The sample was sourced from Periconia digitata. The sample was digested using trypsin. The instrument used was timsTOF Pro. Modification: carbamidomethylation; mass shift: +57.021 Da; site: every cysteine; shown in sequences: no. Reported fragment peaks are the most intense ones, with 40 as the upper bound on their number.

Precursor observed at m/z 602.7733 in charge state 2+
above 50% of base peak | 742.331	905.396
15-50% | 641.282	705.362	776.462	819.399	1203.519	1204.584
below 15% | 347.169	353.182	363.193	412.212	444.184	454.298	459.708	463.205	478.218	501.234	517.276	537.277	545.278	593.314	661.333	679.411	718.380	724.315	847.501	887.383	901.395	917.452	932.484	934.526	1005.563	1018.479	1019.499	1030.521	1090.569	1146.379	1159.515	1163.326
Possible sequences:
  DALYTYDSTR: firm
Modifications: none; Molecular formula: C52H77N13O20; Precursor mass error: -7.2 ppm; Matched intensity: 49%; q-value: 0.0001; From protein: COP9 signalosome complex subunit 5 (PDIGIT_LOCUS5421, A0A9W4UDN2); Position in protein: 22-31; Observed mass: 1203.532 Da; Order taken from the database: D1-A2, S8-R10
Peaks accounted for: y7 (905.396); y6 (742.331); y5 (641.282); y4 (478.218); y7-H2O (887.383); y8 (1018.479); y3 (363.193); y8-NH3++ (501.234); y6-H2O (724.315)
Further peaks fit a co-eluting peptide: SIASAPPQPPIK [z=2] - y4 (454.298); y6 (679.411); y7 (776.462); y8 (847.501); y9 (934.526); y10 (1005.563)